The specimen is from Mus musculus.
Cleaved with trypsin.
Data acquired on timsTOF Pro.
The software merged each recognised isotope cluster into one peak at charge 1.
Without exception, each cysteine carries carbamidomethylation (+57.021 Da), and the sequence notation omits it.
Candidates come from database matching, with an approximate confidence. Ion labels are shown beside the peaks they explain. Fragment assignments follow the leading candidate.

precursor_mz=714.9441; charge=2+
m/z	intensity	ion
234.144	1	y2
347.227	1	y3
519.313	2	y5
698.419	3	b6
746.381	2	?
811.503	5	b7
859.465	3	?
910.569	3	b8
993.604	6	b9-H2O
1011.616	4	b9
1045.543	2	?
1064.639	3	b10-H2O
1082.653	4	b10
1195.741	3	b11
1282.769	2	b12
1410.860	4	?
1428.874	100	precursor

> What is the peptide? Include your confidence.
- IRVESLLVTAISK (0.99)

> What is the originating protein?
ATP-dependent RNA helicase DHX15 (Dhx15, O35286), residues 451 to 463.